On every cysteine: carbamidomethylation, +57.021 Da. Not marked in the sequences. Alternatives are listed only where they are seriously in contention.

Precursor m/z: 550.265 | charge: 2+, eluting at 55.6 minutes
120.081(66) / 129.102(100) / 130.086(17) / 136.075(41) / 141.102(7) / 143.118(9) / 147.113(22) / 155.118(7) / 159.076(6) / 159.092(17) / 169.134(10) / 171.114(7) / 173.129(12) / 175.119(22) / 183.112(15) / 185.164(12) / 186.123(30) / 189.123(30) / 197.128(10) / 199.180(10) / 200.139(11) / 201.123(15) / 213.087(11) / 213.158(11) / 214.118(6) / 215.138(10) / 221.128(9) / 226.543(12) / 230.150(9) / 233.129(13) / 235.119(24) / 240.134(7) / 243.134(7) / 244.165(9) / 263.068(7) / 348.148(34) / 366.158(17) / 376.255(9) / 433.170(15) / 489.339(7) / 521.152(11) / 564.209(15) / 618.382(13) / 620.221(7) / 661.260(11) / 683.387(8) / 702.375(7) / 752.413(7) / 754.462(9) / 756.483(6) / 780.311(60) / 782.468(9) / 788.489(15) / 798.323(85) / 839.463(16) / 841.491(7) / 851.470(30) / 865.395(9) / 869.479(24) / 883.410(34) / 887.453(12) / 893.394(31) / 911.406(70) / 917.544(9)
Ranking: {"HPMPYGDLVA": "65%"}
Marked peaks: 136.08: Y immonium, 171.11: y2-18, 189.12: y2, 235.12: b2, 348.15: b3-18, 366.16: b3, 433.17: int PYGD, 661.26: int PMPYGD, 780.31: b7-18, 798.32: b7, 883.41: a8, 893.39: b8-18, 911.41: b8

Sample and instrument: The sample originates from Fervidobacterium pennivorans DSM 9078. Sample details: strain: DSM 9078; genome: CP003260. Enzyme: trypsin. Run on Orbitrap Exploris 480.